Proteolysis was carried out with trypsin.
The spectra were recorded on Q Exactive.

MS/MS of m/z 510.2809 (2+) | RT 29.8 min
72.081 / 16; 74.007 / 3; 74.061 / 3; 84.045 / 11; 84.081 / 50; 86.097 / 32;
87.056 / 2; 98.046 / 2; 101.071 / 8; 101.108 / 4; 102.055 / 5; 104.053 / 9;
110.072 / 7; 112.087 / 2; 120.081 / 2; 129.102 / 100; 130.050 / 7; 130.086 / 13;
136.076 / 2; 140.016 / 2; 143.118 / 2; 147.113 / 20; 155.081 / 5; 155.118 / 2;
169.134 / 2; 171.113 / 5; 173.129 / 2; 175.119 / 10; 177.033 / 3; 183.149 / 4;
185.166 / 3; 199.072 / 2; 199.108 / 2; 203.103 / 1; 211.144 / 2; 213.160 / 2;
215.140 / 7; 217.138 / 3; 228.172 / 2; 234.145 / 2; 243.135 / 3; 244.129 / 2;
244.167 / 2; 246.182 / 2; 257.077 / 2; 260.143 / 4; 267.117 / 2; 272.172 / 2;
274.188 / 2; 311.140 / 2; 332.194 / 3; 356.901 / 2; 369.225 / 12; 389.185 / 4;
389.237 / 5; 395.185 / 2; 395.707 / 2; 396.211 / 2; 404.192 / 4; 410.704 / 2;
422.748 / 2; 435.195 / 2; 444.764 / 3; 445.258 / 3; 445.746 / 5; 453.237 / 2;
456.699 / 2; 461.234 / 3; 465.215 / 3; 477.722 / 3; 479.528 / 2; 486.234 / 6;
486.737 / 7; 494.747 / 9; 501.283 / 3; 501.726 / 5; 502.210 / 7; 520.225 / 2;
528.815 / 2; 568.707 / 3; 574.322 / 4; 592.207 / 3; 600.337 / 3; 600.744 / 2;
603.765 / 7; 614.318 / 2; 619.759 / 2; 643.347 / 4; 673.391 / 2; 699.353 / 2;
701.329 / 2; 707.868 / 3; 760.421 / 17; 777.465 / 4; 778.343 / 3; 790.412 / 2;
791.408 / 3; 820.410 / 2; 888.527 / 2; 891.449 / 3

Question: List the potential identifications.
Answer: MKSVIENAK
Match confidence: 99%

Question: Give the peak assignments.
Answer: 72.081 is imm(V), 84.045 is imm(E-H2O), 84.081 is imm(K-NH3), 86.097 is imm(L/I), 87.056 is imm(N), 101.108 is imm(K), 102.055 is imm(E), 104.053 is imm(M), 129.102 is y1-H2O, 130.086 is y1-NH3, 147.113 is y1, 260.143 is b2, 332.194 is y3, 444.764 is y8^2, 461.234 is y4, 501.283 is prec-H2O^2, 574.322 is y5, 673.391 is y6, 760.421 is y7, 888.527 is y8

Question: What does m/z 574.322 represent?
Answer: That peak, m/z 574.322, is y5: the last 5 residues (IENAK), charge 1+.

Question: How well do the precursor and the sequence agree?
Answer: The error is -0.9 ppm relative to the theoretical m/z of 510.2813.

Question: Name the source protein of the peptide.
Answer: MICOS complex subunit MIC60 (IMMT, Q16891, Homo sapiens), residues 305 to 313.

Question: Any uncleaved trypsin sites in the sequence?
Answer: Cleavage did not occur after K2; the total is 1.